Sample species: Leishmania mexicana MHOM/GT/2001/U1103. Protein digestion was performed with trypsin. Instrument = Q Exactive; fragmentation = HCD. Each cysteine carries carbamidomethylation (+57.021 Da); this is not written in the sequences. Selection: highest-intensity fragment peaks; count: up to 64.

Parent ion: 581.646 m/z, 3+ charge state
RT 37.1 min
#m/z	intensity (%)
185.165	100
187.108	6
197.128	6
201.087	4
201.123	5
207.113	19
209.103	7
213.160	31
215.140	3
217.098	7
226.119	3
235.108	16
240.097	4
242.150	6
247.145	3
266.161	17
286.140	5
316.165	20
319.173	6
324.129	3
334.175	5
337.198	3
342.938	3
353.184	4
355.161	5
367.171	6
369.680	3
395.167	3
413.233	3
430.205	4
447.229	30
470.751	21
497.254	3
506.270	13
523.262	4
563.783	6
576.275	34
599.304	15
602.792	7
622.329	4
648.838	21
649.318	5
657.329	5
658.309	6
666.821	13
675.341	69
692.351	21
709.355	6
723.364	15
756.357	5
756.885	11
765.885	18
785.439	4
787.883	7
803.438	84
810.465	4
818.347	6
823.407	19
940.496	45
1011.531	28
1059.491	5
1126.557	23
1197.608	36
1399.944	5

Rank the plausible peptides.
LVFSVADAHKVEQGSR 99%

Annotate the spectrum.
- a2, 185.165
- int(SV), 187.108
- int(FS-CO), 207.113
- int(AH), 209.103
- b2, 213.160
- int(FS-H2O), 217.098
- int(FS), 235.108
- int(VF), 247.145
- int(HK), 266.161
- int(VAD), 286.140
- int(VFS-H2O), 316.165
- y3, 319.173
- int(DAH), 324.129
- int(VFS), 334.175
- int(AHK), 337.198
- int(ADAH), 395.167
- y4-NH3, 430.205
- y4, 447.229
- b9 2+, 470.751
- y9 2+, 506.270
- y10 2+, 563.783
- y5, 576.275
- y11 2+, 599.304
- y6-H2O, 657.329
- y6-NH3, 658.309
- y6, 675.341
- y13 2+, 692.351
- y14-H2O 2+, 756.885
- y14 2+, 765.885
- b8, 803.438
- b9, 940.496
- y9, 1011.531
- y10, 1126.557
- y11, 1197.608

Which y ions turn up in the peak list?
y3, y4, y5, y6, y9, y10, y11, y13 and y14.

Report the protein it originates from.
Cilia- and flagella-associated protein 52 (LMXM_28_1110, E9AZS9), residues 400 to 415.

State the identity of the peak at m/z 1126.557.
Identity of m/z 1126.557: y10 - the last 10 residues (DAHKVEQGSR), charge 1+.